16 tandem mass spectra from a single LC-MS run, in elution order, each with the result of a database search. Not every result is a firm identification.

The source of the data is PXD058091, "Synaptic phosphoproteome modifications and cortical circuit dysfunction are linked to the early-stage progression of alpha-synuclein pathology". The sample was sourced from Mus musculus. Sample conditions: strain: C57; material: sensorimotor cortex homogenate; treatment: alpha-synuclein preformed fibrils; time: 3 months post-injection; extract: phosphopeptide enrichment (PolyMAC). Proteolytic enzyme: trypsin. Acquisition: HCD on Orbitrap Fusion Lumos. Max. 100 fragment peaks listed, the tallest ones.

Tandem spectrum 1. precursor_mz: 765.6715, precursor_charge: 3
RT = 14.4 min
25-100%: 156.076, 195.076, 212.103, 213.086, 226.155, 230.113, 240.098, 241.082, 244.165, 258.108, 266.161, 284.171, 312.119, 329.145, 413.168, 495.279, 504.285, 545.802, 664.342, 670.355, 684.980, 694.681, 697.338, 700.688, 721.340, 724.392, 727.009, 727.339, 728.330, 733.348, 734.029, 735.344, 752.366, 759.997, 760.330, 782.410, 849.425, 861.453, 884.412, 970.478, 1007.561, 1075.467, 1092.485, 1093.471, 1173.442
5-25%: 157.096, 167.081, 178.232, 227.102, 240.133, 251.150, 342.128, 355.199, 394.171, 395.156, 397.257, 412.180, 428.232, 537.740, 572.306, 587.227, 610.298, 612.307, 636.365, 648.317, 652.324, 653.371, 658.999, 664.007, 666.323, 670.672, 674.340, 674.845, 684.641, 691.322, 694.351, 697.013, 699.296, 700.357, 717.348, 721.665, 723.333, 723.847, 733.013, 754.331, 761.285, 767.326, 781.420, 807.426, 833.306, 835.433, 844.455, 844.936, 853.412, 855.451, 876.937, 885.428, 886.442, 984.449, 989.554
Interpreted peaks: 230.113: a2, 240.098: b2-H2O, 241.082: b2-NH3, 258.108: b2, 266.161: y2-H2O, 284.171: y2, 312.119: b3-NH3, 329.145: b3, 355.199: PKE internal, 397.257: y3, 412.180: b4-H2O, 413.168: b4-NH3, 495.279: y8-H2O(2+), 504.285: y8(2+), 545.802: y9-H3PO4(2+), 653.371: y5, 666.323: b6-NH3, 674.340: y11-H3PO4(2+), 674.845: y11-H3PO4(2+) 13C, 723.333: y11(2+), 724.392: PKEQQL internal, 733.013: parent-H3PO4(3+), 752.366: b7-H3PO4, 759.997: parent-NH3(3+), 760.330: parent-NH3(3+) 13C, 782.410: y6, 849.425: b8-H3PO4, 884.412: y14-H3PO4(2+), 989.554: y8-H2O, 1007.561: y8, 1075.467: y17-NH3(2+)
Top candidate: QEATPRS[Phospho]PC[Carbamidomethyl]T[Phospho]PKEQQLHK (95%)
Precursor error: +0.5 ppm | Bond coverage: 8 of 17 | Protein match: Microtubule-associated protein 1A (Map1a, Q9QYR6) | Protein positions: 1153-1170 | Observed mass: 2293.993 Da

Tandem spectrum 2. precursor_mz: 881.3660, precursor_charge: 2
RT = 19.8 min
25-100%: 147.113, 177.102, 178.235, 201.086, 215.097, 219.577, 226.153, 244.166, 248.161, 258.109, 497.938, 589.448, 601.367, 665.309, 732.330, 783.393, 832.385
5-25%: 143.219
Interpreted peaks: 147.113: y1, 201.086: b2, 226.153: y2-H2O, 244.166: y2, 258.109: b3, 601.367: y6, 732.330: y14-H3PO4(2+), 832.385: parent-H3PO4(2+)
Top candidate: AEGFESES[Phospho]EDGATKPK (50%) / AEGFES[Phospho]ESEDGATKPK (35%)
Protein match: Ankyrin-2 (Ank2, Q8C8R3) | Protein positions: 3374-3389 | Observed mass: 1760.717 Da

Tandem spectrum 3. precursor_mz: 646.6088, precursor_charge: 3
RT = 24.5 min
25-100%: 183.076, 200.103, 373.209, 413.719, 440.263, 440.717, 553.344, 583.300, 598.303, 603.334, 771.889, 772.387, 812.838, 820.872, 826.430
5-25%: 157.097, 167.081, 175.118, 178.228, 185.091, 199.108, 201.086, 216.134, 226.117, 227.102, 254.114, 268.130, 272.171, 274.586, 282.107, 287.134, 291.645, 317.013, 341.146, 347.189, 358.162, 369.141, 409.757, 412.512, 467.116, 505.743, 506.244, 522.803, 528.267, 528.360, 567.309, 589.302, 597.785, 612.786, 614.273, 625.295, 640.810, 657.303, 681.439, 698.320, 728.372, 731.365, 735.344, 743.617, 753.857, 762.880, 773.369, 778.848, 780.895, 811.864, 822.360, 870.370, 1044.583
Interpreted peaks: 175.118: y1, 183.076: b2-NH3, 200.103: b2, 272.171: y2, 287.134: b3, 409.757: y7(2+), 440.263: y4, 522.803: y9(2+), 553.344: y5, 597.785: y10-NH3(2+), 640.810: y11-H3PO4(2+), 681.439: y6, 698.320: y12-H3PO4(2+), 820.872: y15-H3PO4(2+), 1044.583: y9
Top candidate: AQSGTDS[Phospho]S[Phospho]PEHKIPAPR (99%)
Precursor error: -1.8 ppm | Bond coverage: 9 of 16 | Protein match: Serine/arginine repetitive matrix protein 2 (Srrm2, Q8BTI8) | Protein positions: 1570-1586 | Observed mass: 1936.805 Da

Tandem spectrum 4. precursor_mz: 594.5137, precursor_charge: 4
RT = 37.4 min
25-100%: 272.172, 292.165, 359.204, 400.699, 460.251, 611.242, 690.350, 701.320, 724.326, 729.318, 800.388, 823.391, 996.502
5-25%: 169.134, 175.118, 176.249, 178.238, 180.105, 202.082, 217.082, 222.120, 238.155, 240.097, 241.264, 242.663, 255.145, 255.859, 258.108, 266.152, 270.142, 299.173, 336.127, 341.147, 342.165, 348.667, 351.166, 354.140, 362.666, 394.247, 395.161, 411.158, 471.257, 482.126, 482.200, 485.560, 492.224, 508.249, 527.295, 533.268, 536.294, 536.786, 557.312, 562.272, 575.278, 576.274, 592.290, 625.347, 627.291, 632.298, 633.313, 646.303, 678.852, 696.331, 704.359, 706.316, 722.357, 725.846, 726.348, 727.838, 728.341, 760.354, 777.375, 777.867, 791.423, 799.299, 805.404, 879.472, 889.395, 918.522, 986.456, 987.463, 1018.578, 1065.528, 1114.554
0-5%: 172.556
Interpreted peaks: 175.118: y1, 180.105: y3(2+), 217.082: b2, 240.097: GAE-H2O internal, 255.145: y2-NH3, 258.108: GAE internal, 272.172: y2, 292.165: YK internal, 336.127: b3-H2O, 351.166: y7-H3PO4(2+), 354.140: b3, 359.204: y3, 362.666: b7(2+), 400.699: y8-H3PO4(2+), 411.158: b4, 460.251: y4, 482.200: b5, 492.224: KS[Phospho]PV internal, 575.278: y5, 592.290: b11-H3PO4(2+), 611.242: b6, 632.298: y6, 646.303: y12-H3PO4(2+), 690.350: b13-H3PO4(2+), 696.331: a7, 701.320: y7-H3PO4, 706.316: b7-H2O, 724.326: b7, 727.838: y13-H3PO4(2+), 728.341: y13-H3PO4(2+) 13C, 777.375: y14-H3PO4(2+), 799.299: y7, 800.388: y8-H3PO4, 823.391: b8, 986.456: b9, 987.463: b9 13C, 996.502: y10-H3PO4, 1114.554: b10
Top candidate: TDHGAEIVYKS[Phospho]PVVS[Phospho]GDTSPR (99%)
Precursor error: +0.6 ppm | Bond coverage: 16 of 20 | Protein match: Microtubule-associated protein tau (Mapt, P10637) | Protein positions: 678-698 | Observed mass: 2374.026 Da

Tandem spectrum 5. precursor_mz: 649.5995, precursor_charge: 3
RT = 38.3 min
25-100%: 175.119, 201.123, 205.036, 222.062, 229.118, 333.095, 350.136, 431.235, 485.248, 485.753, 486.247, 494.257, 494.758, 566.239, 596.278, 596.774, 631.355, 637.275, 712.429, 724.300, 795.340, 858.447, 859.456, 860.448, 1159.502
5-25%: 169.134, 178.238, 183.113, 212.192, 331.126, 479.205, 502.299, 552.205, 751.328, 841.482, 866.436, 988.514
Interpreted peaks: 175.119: y1, 201.123: a2, 229.118: b2, 331.126: TGGD internal, 479.205: y4, 566.239: y5, 637.275: y6, 724.300: y7, 795.340: y8
Top candidate: DLTGGDLTS[Phospho]PDASASSC[Carbamidomethyl]GR (70%) / DLTGGDLT[Phospho]SPDASASSC[Carbamidomethyl]GR (15%) / another sequence or form (15%)
Protein match: Neurabin-1 (Ppp1r9a, H3BJD6) | Protein positions: 364-382 | Observed mass: 1945.777 Da

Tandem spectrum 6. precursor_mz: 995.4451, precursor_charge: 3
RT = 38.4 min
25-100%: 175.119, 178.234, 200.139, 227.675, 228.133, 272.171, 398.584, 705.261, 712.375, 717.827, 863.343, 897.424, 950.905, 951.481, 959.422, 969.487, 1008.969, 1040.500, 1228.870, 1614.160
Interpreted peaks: 175.119: y1, 200.139: a2, 228.133: b2, 272.171: y2, 712.375: y6, 717.827: y12(2+), 951.481: b9-H2O, 959.422: y17-H3PO4(2+), 969.487: b9, 1008.969: y18-H3PO4(2+), 1040.500: y9
Top candidate: QVLEGQSQVVEDAS[Phospho]PC[Carbamidomethyl]HAQEPQSQPR (90%)
Precursor error: +0.1 ppm | Bond coverage: 7 of 25 | Protein match: 1-aminocyclopropane-1-carboxylate synthase-like protein 1 (Accs, A2AIG8) | Protein positions: 477-502 | Observed mass: 2983.313 Da

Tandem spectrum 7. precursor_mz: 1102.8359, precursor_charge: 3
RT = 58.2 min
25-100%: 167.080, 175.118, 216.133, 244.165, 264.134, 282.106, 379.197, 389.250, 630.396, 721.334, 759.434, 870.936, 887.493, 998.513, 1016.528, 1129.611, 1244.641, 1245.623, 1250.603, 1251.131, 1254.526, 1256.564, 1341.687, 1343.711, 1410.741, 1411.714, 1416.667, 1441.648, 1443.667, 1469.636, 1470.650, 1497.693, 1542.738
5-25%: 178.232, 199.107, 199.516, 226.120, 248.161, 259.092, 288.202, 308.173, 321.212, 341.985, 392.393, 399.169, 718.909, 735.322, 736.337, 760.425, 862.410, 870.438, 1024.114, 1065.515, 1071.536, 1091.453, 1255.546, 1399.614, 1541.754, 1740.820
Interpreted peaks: 175.118: y1, 199.107: b2-NH3, 216.133: b2, 226.120: GAP internal, 288.202: y2, 379.197: b3, 389.250: y3, 399.169: b7(2+), 630.396: y5, 735.322: b14(2+), 759.434: y6, 870.438: y15-H3PO4(2+), 887.493: y7, 998.513: y8-H2O, 1016.528: y8, 1129.611: y9, 1244.641: y10, 1341.687: y11, 1410.741: y12-H3PO4, 1441.648: a14, 1469.636: b14, 1470.650: b14 13C, 1541.754: y13-H3PO4
Top candidate: SKYSEDSRETTGGAPTMS[Phospho]PDLEQEQLTIR (98%)
Precursor error: +3.0 ppm | Bond coverage: 14 of 28 | Protein match: Reticulon-3 (Rtn3, Q9ES97) | Protein positions: 656-684 | Observed mass: 3305.486 Da

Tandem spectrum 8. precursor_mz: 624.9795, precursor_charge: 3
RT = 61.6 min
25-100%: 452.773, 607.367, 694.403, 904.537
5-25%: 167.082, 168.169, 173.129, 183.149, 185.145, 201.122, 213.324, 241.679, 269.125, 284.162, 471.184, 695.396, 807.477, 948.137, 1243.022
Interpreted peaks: 173.129: SL-CO internal, 201.122: SL internal, 452.773: y8(2+), 471.184: b5-H3PO4, 607.367: y5, 694.403: y6, 807.477: y7, 904.537: y8
Top candidate: S[Phospho]DSQASLTVPLSPHVVR (45%) / SDS[Phospho]QASLTVPLSPHVVR (35%) / SDSQAS[Phospho]LTVPLSPHVVR (5%) / another sequence or form (15%)
Protein match: Guanine nucleotide exchange protein SMCR8 (Smcr8, Q3UMB5) | Protein positions: 486-502 | Observed mass: 1871.917 Da

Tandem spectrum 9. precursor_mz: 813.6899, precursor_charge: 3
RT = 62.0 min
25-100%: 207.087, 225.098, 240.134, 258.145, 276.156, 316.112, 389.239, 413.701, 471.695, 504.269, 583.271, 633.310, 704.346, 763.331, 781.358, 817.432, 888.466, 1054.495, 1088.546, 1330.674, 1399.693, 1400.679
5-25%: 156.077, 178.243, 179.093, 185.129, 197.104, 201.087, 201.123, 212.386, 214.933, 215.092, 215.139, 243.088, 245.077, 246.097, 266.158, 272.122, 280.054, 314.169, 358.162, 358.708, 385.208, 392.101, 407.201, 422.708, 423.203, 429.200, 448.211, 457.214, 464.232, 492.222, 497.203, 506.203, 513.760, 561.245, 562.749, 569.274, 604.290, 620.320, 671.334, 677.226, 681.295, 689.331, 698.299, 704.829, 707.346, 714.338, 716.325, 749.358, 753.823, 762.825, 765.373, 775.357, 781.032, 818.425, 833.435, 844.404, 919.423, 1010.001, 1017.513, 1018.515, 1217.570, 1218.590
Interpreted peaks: 185.129: AL internal, 197.104: a2, 201.087: EA internal, 207.087: b2-H2O, 225.098: b2, 245.077: ED internal, 258.145: y2-H2O, 272.122: AEA internal, 276.156: y2, 314.169: LEA internal, 316.112: AED internal, 358.162: EDI internal, 385.208: AEAL internal, 389.239: y3, 392.101: b3, 407.201: b4-H3PO4, 422.708: b8-H3PO4(2+), 429.200: LAED internal, 471.695: b8(2+), 504.269: y4, 506.203: b9-H3PO4(2+), 562.749: b10-H3PO4(2+), 633.310: y5, 677.226: b6, 704.346: y6, 762.825: b14-H3PO4(2+), 763.331: b14-H3PO4(2+) 13C, 781.032: parent-H3PO4(3+), 817.432: y7, 844.404: b8-H3PO4, 888.466: y8, 1017.513: y9, 1018.515: y9 13C, 1088.546: y10, 1330.674: y12, 1399.693: y13-H3PO4
Top candidate: HSS[Phospho]LGDHKS[Phospho]LEAEALAEDIEK (90%) / HS[Phospho]SLGDHKS[Phospho]LEAEALAEDIEK (5%)
Precursor error: +3.1 ppm | Bond coverage: 14 of 20 | Protein match: SLIT-ROBO Rho GTPase-activating protein 3 (Srgap3, Q812A2) | Protein positions: 946-966 | Observed mass: 2438.048 Da

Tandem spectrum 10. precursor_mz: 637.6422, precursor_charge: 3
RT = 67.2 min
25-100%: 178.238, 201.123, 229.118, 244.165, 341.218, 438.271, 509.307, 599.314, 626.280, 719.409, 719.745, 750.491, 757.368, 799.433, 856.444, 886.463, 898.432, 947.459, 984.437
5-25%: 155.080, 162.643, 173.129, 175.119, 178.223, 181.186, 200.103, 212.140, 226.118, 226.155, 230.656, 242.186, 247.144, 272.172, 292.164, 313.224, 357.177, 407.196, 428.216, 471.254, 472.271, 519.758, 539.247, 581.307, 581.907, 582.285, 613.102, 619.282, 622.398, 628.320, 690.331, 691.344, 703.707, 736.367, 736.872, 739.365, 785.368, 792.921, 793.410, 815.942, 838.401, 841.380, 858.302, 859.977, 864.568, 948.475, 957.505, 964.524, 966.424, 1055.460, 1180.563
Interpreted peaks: 201.123: a2, 226.155: y2-H2O, 229.118: b2, 244.165: y2, 357.177: b3, 428.216: b4, 471.254: y5-H3PO4, 599.314: y6-H3PO4, 628.320: b6, 739.365: b7-H2O, 757.368: b7, 792.921: y16-H3PO4(2+), 799.433: y8-H3PO4, 856.444: b8, 886.463: y9-H3PO4, 957.505: y10-H3PO4, 966.424: y9-H2O, 984.437: y9, 1055.460: y10
Top candidate: VEQALSEVASSLQS[Phospho]SAPK (75%) / VEQALSEVASSLQSS[Phospho]APK (25%)
Protein match: Tetratricopeptide repeat protein 7B (Ttc7b, E9Q6P5) | Protein positions: 668-685 | Observed mass: 1909.905 Da

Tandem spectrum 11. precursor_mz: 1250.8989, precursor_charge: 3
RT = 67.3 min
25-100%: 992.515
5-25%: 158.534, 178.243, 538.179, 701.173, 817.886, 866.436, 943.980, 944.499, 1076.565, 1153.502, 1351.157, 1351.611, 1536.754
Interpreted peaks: 866.436: y7, 943.980: y16(2+), 992.515: y17(2+), 1076.565: y9, 1536.754: y13
Top candidate: ITS[Phospho]VSTGNLC[Carbamidomethyl]TEEQS[Phospho]PPPRPEAYPIPTQTYTR (10%) / ITSVS[Phospho]TGNLC[Carbamidomethyl]TEEQS[Phospho]PPPRPEAYPIPTQTYTR (10%) / IT[Phospho]SVSTGNLC[Carbamidomethyl]TEEQS[Phospho]PPPRPEAYPIPTQTYTR (5%) / ITSVST[Phospho]GNLC[Carbamidomethyl]TEEQS[Phospho]PPPRPEAYPIPTQTYTR (5%) / another sequence or form (70%)
Observed mass: 3749.675 Da

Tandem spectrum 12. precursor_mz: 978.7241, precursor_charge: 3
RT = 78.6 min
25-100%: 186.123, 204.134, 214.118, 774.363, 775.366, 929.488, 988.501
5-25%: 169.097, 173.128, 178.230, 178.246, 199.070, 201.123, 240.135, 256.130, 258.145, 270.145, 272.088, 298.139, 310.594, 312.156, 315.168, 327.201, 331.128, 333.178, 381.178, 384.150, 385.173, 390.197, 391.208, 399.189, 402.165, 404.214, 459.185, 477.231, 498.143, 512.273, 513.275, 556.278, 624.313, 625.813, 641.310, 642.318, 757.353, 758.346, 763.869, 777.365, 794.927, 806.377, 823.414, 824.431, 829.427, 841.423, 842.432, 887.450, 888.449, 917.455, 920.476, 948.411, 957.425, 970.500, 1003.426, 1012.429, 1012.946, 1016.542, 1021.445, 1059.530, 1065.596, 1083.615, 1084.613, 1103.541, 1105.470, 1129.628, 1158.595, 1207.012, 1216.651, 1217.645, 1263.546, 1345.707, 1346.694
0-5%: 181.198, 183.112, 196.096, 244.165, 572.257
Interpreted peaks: 186.123: a2, 204.134: y2, 214.118: b2, 315.168: y3-H2O, 327.201: b3, 333.178: y3, 404.214: y4, 625.813: y11(2+), 763.869: y13(2+), 917.455: y8, 970.500: y9-H2O, 988.501: y9, 1021.445: y18-H3PO4(2+), 1103.541: y10
Top candidate: NVLS[Phospho]DSVES[Phospho]SDDEFFDAREEVAEGK (25%) / NVLSDS[Phospho]VES[Phospho]SDDEFFDAREEVAEGK (20%) / NVLS[Phospho]DSVESS[Phospho]DDEFFDAREEVAEGK (20%) / NVLSDS[Phospho]VESS[Phospho]DDEFFDAREEVAEGK (15%) / another sequence or form (20%)
Observed mass: 2933.150 Da

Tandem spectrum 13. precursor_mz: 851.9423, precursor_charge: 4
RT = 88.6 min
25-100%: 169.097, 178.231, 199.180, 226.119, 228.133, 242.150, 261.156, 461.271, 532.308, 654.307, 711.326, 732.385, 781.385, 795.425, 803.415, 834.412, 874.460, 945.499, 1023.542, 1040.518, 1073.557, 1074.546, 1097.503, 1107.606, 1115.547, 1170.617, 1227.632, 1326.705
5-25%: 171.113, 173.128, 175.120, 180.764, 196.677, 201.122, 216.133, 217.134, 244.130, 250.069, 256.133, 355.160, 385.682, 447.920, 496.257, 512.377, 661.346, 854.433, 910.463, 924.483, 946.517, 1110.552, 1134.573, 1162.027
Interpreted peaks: 169.097: PA internal, 171.113: AV internal, 173.128: LS-CO internal, 199.180: a2, 201.122: LS internal, 216.133: KS internal, 228.133: LN internal, 242.150: QL internal, 244.130: y2-NH3, 261.156: y2, 461.271: y4, 532.308: y5, 661.346: y6, 732.385: y7, 803.415: y8, 874.460: y9, 924.483: b9, 945.499: y10, 1023.542: b10, 1073.557: y11, 1170.617: b11, 1227.632: b12, 1326.705: b13
Top candidate: ILSDVTHSAVFGVPAS[Phospho]KSTQLLQAAAAEASLNK (35%) / ILSDVTHSAVFGVPASKS[Phospho]TQLLQAAAAEASLNK (30%) / ILSDVTHSAVFGVPASKST[Phospho]QLLQAAAAEASLNK (20%)
Protein match: AP2-associated protein kinase 1 (Aak1, Q3UHJ0) | Protein positions: 633-665 | Observed mass: 3403.740 Da

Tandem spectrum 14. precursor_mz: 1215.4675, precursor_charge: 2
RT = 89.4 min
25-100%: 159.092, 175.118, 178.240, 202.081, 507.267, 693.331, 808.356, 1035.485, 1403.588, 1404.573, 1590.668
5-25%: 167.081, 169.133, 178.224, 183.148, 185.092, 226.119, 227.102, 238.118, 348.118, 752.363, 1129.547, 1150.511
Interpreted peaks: 159.092: imm(W), 175.118: y1, 202.081: b2, 507.267: y5, 693.331: y7, 808.356: y8, 1035.485: y10, 1150.511: y11
Top candidate: SNISGWWS[Phospho]S[Phospho]DDNLDGEGGAFR (50%) / SNIS[Phospho]GWWS[Phospho]SDDNLDGEGGAFR (15%) / SNIS[Phospho]GWWSS[Phospho]DDNLDGEGGAFR (15%) / another sequence or form (20%)
Protein match: Disks large-associated protein 4 (Dlgap4, B1AZP2) | Protein positions: 199-219 | Observed mass: 2428.920 Da

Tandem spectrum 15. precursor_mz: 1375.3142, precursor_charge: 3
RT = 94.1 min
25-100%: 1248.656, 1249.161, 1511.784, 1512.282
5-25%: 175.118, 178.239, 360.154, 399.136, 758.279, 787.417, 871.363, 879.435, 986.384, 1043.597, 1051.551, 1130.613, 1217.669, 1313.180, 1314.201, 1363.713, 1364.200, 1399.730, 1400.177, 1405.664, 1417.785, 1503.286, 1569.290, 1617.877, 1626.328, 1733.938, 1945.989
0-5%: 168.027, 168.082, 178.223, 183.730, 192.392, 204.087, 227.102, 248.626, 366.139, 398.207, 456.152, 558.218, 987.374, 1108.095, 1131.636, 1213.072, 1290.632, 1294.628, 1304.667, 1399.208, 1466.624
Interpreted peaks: 175.118: y1, 360.154: b4, 1043.597: y11, 1130.613: y12, 1217.669: y13, 1248.656: y25(2+), 1249.161: y25(2+) 13C, 1304.667: y26-NH3(2+), 1313.180: y26(2+), 1363.713: y27(2+), 1399.208: y28(2+), 1417.785: y15, 1503.286: y30-NH3(2+), 1511.784: y30(2+), 1512.282: y30(2+) 13C, 1569.290: y31(2+), 1617.877: y17
Top candidate: SSQGSS[Phospho]MEIDPQATEPGQLRPDDSLTVSSPFAAAIAGAVR (35%) / SSQGS[Phospho]SMEIDPQATEPGQLRPDDSLTVSSPFAAAIAGAVR (30%) / S[Phospho]SQGSSMEIDPQATEPGQLRPDDSLTVSSPFAAAIAGAVR (15%) / SS[Phospho]QGSSMEIDPQATEPGQLRPDDSLTVSSPFAAAIAGAVR (10%)
Protein match: SH3 and multiple ankyrin repeat domains protein 2 (Shank2, Q80Z38) | Protein positions: 673-712 | Observed mass: 4122.921 Da

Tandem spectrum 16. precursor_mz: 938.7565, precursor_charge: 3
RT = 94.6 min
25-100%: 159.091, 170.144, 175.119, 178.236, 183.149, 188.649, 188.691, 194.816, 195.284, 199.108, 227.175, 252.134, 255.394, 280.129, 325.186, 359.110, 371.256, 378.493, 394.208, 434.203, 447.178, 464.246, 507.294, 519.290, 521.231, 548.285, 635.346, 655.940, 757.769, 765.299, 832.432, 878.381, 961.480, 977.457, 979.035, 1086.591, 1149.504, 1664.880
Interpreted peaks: 159.091: imm(W), 175.119: y1, 227.175: b2, 521.231: y3, 765.299: y5, 878.381: y6, 961.480: b9, 977.457: y7, 1149.504: y9
Top candidate: LLQEATMSSLWC[Carbamidomethyl]SGTGDVIEDWC[Carbamidomethyl]R (90%)
Precursor error: +0.6 ppm | Bond coverage: 8 of 23 | Protein match: Astrotactin-1 (Astn1, Q61137) | Protein positions: 989-1012 | Observed mass: 2813.248 Da